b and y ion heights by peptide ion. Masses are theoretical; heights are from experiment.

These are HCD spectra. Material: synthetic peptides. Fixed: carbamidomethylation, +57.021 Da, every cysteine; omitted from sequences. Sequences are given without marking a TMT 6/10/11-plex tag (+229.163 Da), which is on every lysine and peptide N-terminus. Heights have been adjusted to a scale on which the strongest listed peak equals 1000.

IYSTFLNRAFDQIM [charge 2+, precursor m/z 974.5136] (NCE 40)
1442.710;80[y12]  1254.630;70[y10]  1068.593;130[b7]  994.477;60[y8]  954.550;280[b6]
880.435;50[y7]  843.446;100[b12(2+)]  841.466;490[b5]  779.417;890[b11(2+)]  721.903;90[b10(2+)]
694.397;440[b4]  612.851;110[b8(2+)]  593.350;270[b3]  506.318;350[b2]  343.254;1000[b1]
263.142;50[y2]  150.058;70[y1]

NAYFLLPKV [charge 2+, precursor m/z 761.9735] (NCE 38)
1179.734;30[y8]  1108.697;50[y7]  951.550;320[b6]  945.633;90[y6]  838.466;460[b5]
798.565;80[y5]  725.382;380[b4]  703.434;100[b8(2+)]  685.481;210[y4]  578.314;310[b3]
572.397;1000[y3]  475.344;40[y2]  473.320;70[y6(2+)]  415.250;270[b2]  344.213;210[b1]

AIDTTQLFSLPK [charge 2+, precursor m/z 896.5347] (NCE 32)
1491.862;40[y11]  1378.778;70[y10]  1319.741;150[b10]  1263.751;150[y9]  1206.657;170[b9]
1162.703;50[y8]  1119.625;180[b8]  1061.656;50[y7]  972.556;220[b7]  933.597;100[y6]
859.472;210[b6]  820.513;180[y5]  731.414;90[b5]  673.445;180[y4]  630.366;80[b4]
586.413;110[y3]  529.318;370[b3]  473.328;1000[y2]  414.291;130[b2]  376.276;50[y1]
301.207;140[b1]

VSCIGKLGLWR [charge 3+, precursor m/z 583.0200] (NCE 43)
1418.814;50[y10]  1171.751;30[y8]  1058.667;100[y7]  786.970;120[b10(2+)]  746.407;80[b5]
709.911;300[y10(2+)]  693.931;170[b9(2+)]  689.385;90[b4]  666.395;70[y9(2+)]  644.388;120[y5]
637.389;640[b8(2+)]  608.878;170[b7(2+)]  586.379;70[y8(2+)]  576.301;310[b3]  552.336;490[b6(2+)]
531.304;170[y4]  529.837;110[y7(2+)]  501.327;20[y6(2+)]  474.282;60[y3]  416.271;210[b2]
361.198;130[y2]  329.239;440[b1]  175.119;1000[y1]

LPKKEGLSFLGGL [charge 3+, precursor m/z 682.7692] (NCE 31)
958.103;211[b12(2+)]  929.592;263[b11(2+)]  901.081;369[b10(2+)]  852.527;526[y12(2+)]  844.539;421[b9(2+)]
771.005;263[b8(2+)]  727.489;158[b7(2+)]  670.947;105[b6(2+)]  642.436;316[b5(2+)]  577.915;158[b4(2+)]
506.297;53[y5]  399.286;105[b3(2+)]  359.229;263[y4]  343.254;1000[b1]  246.145;421[y3]
189.123;684[y2]  132.102;737[y1]

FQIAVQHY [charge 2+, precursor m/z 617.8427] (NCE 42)
916.545;70[b6]  788.487;270[b5]  689.418;1000[b4]  618.381;760[b3]  505.297;910[b2]
377.239;250[b1]  319.140;270[y2]  182.081;10[y1]

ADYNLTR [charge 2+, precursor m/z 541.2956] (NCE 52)
693.341;160[b4]  666.357;120[y5]  579.298;190[b3]  503.294;20[y4]  416.234;1000[b2]
391.196;30[y6(2+)]  389.251;40[y3]  301.207;180[b1]  276.167;90[y2]  175.119;570[y1]

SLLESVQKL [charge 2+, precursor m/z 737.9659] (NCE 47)
1158.729;10[y8]  1045.646;20[y7]  986.572;40[b7]  932.561;40[y6]  858.513;60[b6]
803.519;60[y5]  759.445;290[b5]  716.487;40[y4]  672.413;410[b4]  617.418;130[y3]
543.370;340[b3]  489.360;190[y2]  430.286;720[b2]  317.202;1000[b1]

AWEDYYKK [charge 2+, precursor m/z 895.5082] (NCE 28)
1414.741;70[b7]  1303.730;140[y6]  1174.687;180[y5]  1059.660;680[y4]  1057.483;90[b6]
745.408;350[y7(2+)]  733.534;200[y2]  731.356;1000[b4]  707.874;300[b7(2+)]  652.369;60[y6(2+)]
616.329;270[b3]  587.847;210[y5(2+)]  530.334;820[y4(2+)]  487.287;180[b2]  376.276;350[y1]
301.207;460[b1]

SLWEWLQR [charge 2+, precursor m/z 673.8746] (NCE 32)
1172.630;340[b7]  1044.572;440[b6]  1030.547;230[y7]  931.488;610[b5]  917.463;320[y6]
745.408;1000[b4]  731.383;140[y5]  616.366;220[b3]  602.341;620[y4]  430.286;270[b2]
416.262;70[y3]  317.202;320[b1]  303.178;100[y2]  175.119;600[y1]

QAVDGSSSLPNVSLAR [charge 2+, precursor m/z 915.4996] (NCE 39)
1655.880;50[b15]  1472.770;170[y15]  1401.733;120[y14]  1384.727;20[b12]  1302.665;190[y13]
1285.659;60[b11]  1187.638;770[y12]  1171.616;20[b10]  1130.616;50[y11]  1074.563;240[b9]
1043.584;70[y10]  961.479;240[b8]  956.552;100[y9]  874.447;100[b7]  869.520;80[y8]
787.415;90[b6]  756.436;350[y7]  700.383;110[b5]  659.383;30[y6]  643.361;690[b4]
545.341;80[y5]  528.334;370[b3]  446.272;130[y4]  429.266;800[b2]  359.240;140[y3]
358.229;1000[b1]  246.156;80[y2]  175.119;500[y1]

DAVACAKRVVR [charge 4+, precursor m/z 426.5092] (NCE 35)
746.370;30[b5]  679.916;60[y10(2+)]  644.398;70[y9(2+)]  594.863;100[y8(2+)]  587.836;60[b7(2+)]
586.340;1000[b4]  559.345;70[y7(2+)]  515.303;600[b3]  510.306;390[b10(3+)]  477.283;110[b9(3+)]
453.613;640[y10(3+)]  444.260;200[b8(3+)]  429.934;90[y9(3+)]  416.234;980[b2]  396.911;70[y8(3+)]
373.256;140[y3]  345.197;370[b1]  319.889;60[y6(3+)]  274.187;60[y2]  175.119;550[y1]